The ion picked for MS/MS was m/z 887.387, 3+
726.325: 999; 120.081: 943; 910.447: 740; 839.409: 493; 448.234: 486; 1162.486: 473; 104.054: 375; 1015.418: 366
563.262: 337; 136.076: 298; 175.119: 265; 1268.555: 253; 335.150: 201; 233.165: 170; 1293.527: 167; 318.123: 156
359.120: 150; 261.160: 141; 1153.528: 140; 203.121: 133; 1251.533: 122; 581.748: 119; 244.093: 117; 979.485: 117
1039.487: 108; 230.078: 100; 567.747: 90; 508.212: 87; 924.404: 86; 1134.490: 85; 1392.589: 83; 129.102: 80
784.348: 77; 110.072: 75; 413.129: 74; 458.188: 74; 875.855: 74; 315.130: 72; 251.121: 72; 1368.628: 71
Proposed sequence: TTLEHSDC[Carbamidomethyl]AFMVDNEAIYDIC[Carbamidomethyl]R (prob. 85%) or TTLEHSDC[Carbamidomethyl]AFMVDNEAIYDLC[Carbamidomethyl]R (prob. 15%)
Mods: carbamidomethylation on C8 and carbamidomethylation on C21
Formula: C111H170N30O40S3
Intensity explained: 89%
Precursor neutral mass: 2659.139 Da
Order taken from the database: T1-D7, C8-A9
Peaks accounted for for the first candidate: 175.119 y1, 335.150 y2, 448.234 y3, 563.262 y4, 726.325 y5, 839.409 y6, 910.447 y7, 1039.487 y8, 1153.528 y9, 1268.555 y10, 784.348 b7, 1015.418 b9, 508.212 b9^2+, 1162.486 b10, 581.748 b10^2+, 1293.527 b11, 1392.589 b12, 875.855 b15^2+, 318.123 y2-17, 1251.533 y10-17, 1134.490 a10, 230.078 int. DN, 244.093 int. NE, 315.130 int. NEA, 359.120 int. DNE, 458.188 int. VDNE, 104.054 immonium M, 110.072 immonium H, 120.081 immonium F, 136.076 immonium Y

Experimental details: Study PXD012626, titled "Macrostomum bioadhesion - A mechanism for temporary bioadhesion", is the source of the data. The origin of the sample is Macrostomum lignano. Protease: trypsin. The fragmentation method was HCD, and the measurements were made on Q Exactive.